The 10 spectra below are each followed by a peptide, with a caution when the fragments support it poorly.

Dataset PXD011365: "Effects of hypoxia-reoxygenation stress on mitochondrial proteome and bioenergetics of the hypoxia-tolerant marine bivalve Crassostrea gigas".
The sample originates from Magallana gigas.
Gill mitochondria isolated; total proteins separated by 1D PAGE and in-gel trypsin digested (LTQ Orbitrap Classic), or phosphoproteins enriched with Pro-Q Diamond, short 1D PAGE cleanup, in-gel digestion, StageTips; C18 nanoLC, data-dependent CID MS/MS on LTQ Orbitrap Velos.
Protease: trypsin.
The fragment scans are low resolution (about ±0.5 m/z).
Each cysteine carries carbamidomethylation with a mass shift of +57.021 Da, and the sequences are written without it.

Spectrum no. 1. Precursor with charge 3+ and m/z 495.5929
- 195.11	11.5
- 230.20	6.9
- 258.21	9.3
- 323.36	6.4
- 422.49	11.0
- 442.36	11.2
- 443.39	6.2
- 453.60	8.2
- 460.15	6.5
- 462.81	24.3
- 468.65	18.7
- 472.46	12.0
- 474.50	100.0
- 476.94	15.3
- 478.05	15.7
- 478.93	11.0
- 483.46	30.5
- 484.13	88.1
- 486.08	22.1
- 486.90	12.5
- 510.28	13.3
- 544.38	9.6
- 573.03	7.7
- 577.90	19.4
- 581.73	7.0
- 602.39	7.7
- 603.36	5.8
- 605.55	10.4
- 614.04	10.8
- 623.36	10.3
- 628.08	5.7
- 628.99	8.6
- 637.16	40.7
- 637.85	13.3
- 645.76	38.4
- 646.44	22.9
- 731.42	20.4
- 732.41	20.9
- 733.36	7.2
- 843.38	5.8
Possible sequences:
1) GHQQEM(+15.99)LTQIRK (30%)
2) (-17.03)-QGLVHKSQM(+15.99)SKSR (25%)
More than one sequence is compatible with the scan.
Assignments, assuming the first: y4 (544.38), y7++ (453.60), y9++ (581.73), y10++ (645.76), y11+++ (476.94), b2 (195.11), y9-H2O++ (573.03)

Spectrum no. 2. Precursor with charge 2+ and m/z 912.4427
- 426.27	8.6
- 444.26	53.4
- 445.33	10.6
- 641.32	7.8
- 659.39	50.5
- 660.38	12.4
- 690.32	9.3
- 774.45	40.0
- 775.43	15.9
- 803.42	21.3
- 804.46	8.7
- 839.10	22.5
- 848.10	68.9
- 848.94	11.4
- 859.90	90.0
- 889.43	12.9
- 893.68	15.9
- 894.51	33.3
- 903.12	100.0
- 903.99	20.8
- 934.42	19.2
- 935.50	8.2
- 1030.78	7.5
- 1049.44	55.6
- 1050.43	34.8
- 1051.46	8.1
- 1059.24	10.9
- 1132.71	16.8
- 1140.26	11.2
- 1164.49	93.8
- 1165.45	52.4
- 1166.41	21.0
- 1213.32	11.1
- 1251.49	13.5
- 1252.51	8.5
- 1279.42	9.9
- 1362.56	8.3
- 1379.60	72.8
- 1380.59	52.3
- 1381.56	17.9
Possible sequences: no reliable match

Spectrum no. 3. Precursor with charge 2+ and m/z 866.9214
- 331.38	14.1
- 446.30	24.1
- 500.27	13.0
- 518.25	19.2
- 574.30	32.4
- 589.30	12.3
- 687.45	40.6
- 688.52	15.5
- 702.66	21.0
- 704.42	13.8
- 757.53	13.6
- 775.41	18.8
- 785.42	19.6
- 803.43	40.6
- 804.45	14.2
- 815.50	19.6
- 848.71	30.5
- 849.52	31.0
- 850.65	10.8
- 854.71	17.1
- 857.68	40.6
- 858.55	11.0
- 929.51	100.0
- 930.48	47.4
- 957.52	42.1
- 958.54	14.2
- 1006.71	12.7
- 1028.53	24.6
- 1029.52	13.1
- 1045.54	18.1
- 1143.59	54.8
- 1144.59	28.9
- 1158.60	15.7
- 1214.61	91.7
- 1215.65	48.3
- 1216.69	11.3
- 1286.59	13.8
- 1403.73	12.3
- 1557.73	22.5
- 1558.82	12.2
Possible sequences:
1) AMDTVADVNQLQDGVR selected as M+1 (90%)
Assignments: y3 (331.38), y4 (446.30), y5 (574.30), y6 (687.45), y7 (815.50), y8 (929.51), y9 (1028.53), y10 (1143.59), y11 (1214.61), b5 (518.25), b6 (589.30), b7 (704.42), b8 (803.43), b10 (1045.54), b11 (1158.60), b12 (1286.59), b15 (1557.73), b5-H2O (500.27), b8-H2O (785.42), a8 (775.41), precursor-H2O++ (857.68), y6 M+1 (688.52), b8 M+1 (804.45), y8 M+1 (930.48), y9 M+1 (1029.52), y10 M+1 (1144.59), y11 M+1 (1215.65), b15 M+1 (1558.82)

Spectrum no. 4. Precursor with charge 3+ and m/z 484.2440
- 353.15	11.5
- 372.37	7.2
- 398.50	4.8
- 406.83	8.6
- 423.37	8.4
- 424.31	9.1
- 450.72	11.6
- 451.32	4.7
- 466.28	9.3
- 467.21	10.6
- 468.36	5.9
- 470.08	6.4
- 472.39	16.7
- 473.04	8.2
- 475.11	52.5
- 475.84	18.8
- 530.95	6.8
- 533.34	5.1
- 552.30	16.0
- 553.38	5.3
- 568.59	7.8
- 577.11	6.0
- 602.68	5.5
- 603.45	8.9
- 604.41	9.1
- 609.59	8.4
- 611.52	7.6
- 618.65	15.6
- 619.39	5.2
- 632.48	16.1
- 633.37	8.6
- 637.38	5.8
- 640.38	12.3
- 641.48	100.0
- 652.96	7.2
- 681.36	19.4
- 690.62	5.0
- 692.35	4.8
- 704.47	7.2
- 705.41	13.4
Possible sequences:
1) NNFEGAITAEAVSK (35%)
2) QGRFEQVMTQAR (25%)
More than one sequence is compatible with the scan.
Assignments, assuming the first: y5 (533.34), y6 (604.41), y7 (705.41), y7++ (353.15), b8++ (424.31), b12++ (609.59), b13++ (652.96)

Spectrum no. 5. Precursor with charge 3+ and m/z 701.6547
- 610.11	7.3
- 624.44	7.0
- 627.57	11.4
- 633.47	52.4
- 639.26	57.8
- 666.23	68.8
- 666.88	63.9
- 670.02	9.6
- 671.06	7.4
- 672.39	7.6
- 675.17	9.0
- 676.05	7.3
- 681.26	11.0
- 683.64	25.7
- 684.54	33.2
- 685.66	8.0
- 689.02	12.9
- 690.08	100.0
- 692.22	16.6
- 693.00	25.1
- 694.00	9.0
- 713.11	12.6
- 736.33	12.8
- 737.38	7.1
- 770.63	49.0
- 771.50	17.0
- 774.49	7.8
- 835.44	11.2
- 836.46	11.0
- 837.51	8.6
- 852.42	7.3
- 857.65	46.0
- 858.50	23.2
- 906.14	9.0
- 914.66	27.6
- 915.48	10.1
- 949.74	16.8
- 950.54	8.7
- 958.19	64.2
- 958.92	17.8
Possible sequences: no reliable match

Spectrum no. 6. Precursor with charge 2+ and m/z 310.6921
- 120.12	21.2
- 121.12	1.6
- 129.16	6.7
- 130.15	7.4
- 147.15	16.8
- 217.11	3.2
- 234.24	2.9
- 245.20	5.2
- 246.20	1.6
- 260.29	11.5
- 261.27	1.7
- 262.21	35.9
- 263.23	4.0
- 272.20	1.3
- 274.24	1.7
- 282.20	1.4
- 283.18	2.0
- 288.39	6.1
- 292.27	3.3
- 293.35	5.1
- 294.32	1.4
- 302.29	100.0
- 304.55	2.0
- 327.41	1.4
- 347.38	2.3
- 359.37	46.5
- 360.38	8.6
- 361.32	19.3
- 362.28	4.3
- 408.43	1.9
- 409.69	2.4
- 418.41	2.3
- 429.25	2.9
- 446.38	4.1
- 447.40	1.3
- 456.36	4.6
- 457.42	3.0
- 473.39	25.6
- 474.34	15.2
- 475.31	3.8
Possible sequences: unassigned

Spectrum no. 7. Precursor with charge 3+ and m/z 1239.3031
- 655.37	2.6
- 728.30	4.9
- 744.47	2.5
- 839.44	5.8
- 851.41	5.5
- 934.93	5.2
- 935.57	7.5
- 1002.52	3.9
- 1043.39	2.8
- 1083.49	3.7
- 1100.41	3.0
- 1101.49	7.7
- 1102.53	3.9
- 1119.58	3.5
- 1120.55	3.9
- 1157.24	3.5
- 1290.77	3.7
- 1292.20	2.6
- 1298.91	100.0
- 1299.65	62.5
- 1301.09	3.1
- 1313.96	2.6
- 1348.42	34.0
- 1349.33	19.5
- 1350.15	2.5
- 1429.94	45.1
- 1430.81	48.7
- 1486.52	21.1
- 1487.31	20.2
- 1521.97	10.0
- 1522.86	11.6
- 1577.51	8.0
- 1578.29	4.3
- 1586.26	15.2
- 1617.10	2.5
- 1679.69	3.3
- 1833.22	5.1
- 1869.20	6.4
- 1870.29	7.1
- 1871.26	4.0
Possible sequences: no reliable match

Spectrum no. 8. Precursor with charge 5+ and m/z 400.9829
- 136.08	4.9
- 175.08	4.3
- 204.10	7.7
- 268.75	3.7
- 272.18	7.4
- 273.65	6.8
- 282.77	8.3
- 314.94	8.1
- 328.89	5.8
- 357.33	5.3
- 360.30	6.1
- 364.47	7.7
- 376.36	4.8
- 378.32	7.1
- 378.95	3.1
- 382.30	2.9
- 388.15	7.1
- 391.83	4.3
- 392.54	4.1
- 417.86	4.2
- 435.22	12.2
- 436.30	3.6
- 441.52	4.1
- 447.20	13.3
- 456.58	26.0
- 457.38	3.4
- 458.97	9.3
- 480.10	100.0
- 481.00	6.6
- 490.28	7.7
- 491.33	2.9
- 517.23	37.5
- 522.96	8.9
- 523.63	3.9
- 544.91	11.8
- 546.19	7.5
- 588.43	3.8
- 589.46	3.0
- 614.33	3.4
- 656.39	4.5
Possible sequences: none found

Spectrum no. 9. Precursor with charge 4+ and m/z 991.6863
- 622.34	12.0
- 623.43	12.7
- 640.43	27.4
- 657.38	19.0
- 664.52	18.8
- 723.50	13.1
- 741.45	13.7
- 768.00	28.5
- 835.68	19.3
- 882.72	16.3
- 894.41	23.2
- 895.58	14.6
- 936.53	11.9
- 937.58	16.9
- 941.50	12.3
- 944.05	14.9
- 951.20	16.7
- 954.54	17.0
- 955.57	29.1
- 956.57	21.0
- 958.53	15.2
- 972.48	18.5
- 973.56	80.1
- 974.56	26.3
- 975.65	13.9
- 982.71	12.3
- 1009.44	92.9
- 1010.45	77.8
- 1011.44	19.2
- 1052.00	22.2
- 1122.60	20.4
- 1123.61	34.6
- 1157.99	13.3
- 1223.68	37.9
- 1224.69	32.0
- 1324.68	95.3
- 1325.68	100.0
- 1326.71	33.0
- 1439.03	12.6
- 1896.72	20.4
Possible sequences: unknown

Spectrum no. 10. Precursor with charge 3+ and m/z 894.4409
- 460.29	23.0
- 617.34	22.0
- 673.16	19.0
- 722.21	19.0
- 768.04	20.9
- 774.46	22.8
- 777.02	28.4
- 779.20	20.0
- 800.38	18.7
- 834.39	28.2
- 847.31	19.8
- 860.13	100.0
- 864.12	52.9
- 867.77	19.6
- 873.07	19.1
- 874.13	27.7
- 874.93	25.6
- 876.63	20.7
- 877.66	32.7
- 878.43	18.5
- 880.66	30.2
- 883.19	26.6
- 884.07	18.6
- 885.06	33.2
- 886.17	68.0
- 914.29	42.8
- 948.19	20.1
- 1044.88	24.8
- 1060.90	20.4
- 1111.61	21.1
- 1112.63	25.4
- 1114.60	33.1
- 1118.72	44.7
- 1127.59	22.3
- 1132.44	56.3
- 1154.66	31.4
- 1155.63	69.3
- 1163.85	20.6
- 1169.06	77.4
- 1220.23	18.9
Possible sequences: no confident match